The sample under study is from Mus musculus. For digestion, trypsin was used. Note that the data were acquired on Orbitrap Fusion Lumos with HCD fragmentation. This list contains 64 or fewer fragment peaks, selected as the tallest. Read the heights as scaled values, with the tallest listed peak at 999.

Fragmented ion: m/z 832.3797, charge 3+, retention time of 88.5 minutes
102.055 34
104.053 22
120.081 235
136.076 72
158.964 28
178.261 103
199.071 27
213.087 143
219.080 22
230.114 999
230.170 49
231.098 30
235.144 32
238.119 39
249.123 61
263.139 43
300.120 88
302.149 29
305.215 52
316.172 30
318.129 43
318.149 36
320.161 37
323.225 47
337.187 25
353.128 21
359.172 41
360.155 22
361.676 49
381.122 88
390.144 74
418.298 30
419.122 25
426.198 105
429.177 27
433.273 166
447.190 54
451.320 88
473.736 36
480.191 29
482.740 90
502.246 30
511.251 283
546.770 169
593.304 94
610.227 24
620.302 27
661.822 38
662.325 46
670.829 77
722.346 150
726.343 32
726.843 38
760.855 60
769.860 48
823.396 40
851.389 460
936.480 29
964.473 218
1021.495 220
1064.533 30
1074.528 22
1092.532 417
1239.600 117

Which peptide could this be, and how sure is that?
[+304.2071]-QC[+57.0215]EELGAFTESMVVYGC[+57.0215]PN, 0.99

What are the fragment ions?
230.114 y2, 390.144 y3, 610.227 y5, 433.273 b1, 593.304 b2, 722.346 b3, 851.389 b4, 964.473 b5, 1021.495 b6, 1092.532 b7, 1239.600 b8, 213.087 y2-NH3, 1074.528 b7-H2O, 823.396 a4, 936.480 a5, 1064.533 a7, 219.080 int. SM, 231.098 int. TE, 235.144 int. VY-CO, 249.123 int. FT, 263.139 int. VY, 300.120 int. TES-H2O, 302.149 int. AFT-H2O, 318.129 int. TES, 318.149 int. SMV, 320.161 int. AFT, 381.122 int. YGC[+57.0215], 419.122 int. C[+57.0215]EE, 447.190 int. ESMV, 480.191 int. VYGC[+57.0215], 102.055 E immonium, 104.053 M immonium, 120.081 F immonium, 136.076 Y immonium, 305.215 intact tag